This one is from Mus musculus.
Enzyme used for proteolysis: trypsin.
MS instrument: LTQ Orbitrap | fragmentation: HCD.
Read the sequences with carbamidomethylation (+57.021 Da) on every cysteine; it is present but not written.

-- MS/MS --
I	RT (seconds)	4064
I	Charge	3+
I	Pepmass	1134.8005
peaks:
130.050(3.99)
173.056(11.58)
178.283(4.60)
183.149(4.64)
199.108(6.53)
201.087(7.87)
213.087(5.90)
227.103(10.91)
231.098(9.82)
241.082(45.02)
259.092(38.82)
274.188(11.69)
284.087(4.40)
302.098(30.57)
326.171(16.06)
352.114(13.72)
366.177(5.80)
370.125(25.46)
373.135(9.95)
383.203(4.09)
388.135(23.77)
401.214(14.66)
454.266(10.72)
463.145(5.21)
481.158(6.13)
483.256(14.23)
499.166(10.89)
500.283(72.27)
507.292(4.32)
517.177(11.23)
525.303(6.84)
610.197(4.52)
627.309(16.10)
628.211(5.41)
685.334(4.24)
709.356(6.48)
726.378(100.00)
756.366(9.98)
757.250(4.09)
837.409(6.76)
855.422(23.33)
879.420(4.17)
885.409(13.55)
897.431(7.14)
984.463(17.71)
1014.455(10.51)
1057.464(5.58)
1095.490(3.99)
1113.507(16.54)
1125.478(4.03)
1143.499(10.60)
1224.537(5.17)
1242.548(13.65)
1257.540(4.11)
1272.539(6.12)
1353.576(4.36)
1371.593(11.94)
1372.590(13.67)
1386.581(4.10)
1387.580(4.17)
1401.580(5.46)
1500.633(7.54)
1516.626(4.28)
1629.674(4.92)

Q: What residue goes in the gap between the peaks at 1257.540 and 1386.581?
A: A difference of 129.041 is observed; it matches glutamate (E), residue mass 129.043.

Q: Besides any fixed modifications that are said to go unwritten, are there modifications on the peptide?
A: Negative.

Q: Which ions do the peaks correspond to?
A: {"274.188": "y2", "500.283": "y4", "726.378": "y6", "855.422": "y7", "984.463": "y8", "1113.507": "y9", "1242.548": "y10", "1371.593": "y11", "1500.633": "y12", "1629.674": "y13", "173.056": "b2", "302.098": "b3", "373.135": "b4", "897.431": "b9", "1057.464": "b10", "1257.540": "b12", "1386.581": "b13", "483.256": "y4-NH3", "709.356": "y6-NH3", "837.409": "y7-H2O", "1095.490": "y9-H2O", "1224.537": "y10-H2O", "1353.576": "y11-H2O", "284.087": "b3-H2O", "879.420": "b9-H2O", "199.108": "internal-EP-CO", "201.087": "internal-EA", "227.103": "internal-EP", "231.098": "internal-EE-CO", "241.082": "internal-EE-H2O", "259.092": "internal-EE", "326.171": "internal-PLD", "370.125": "internal-EEE-H2O", "383.203": "internal-PER", "388.135": "internal-EEE", "454.266": "internal-PLDK", "517.177": "internal-EEEE", "525.303": "internal-PLDKA", "685.334": "internal-PLDKAC", "1372.590": "y11 iso1", "1387.580": "b13 iso1"}

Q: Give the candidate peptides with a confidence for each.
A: {"DGEAPLDKACAEEEEEEEEEEEEPEPERV": 0.99}

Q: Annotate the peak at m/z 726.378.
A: The ion y6 accounts for m/z 726.378: the last 6 residues (PEPERV), charge 1+.

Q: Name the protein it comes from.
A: Methyl-CpG-binding domain protein 3 (Mbd3, Q9Z2D8), residues 257 to 285.

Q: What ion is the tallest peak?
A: Assignment for m/z 726.378: y6, i.e. the last 6 residues (PEPERV), charge 1+.